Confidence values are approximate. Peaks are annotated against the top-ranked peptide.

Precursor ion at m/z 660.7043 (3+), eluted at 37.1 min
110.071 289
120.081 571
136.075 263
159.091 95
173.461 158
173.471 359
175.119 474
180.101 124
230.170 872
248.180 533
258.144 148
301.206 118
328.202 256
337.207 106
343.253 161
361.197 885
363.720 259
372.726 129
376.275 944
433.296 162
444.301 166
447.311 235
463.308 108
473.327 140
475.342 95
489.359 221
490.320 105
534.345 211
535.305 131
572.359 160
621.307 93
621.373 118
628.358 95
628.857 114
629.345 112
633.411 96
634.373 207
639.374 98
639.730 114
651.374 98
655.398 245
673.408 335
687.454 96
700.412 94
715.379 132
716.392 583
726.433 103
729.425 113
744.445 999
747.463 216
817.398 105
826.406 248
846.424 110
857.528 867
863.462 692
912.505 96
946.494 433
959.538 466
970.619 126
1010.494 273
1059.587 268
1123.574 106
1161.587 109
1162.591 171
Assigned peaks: y1 +R 175.12, y6 716.39, y7 +F 863.46, y8 +M[+15.9949] 1010.49, y9 +L 1123.57, b2 +[+229.1629]-TI 444.30, b3 +Q 572.36, b4 +T 673.41, b5 +A 744.45, b6 +L 857.53, b7 +L 970.62, y8-CH4SO 946.49, y9-CH4SO 1059.59, b4-H2O 655.40, b5-H2O 726.43, p-CH4SO(3+) 639.37, F immonium 120.08, intact tag 230.17
Top hit: [+229.1629]-TIQTALLM[+15.9949]FGELIER
Match probability: 98%
Next best: none found
Modified residues: a TMT 6/10/11-plex tag on the N-terminus and oxidation on M8
Elemental formula: C86[13C]4H151N20[15N]O26S
Intensity explained: 44%
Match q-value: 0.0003
Taxon: Chaetomium thermophilum
Precursor neutral mass: 1979.091 Da
Residues the ladder does not order: T1-I2, G10-E14

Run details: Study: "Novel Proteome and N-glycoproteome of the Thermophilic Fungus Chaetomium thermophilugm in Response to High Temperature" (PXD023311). The sample analysed here came from Thermochaetoides thermophila. The sample: strain: CGMCC 3.17990; material: mycelium; medium: CCM medium; time: 3 days growth; temperature: 30, 50 and 55 °C mixed in one TMT set; fraction: 17. Proteins were subjected to digestion with trypsin. Fragmentation by HCD; spectra measured on Q Exactive Plus.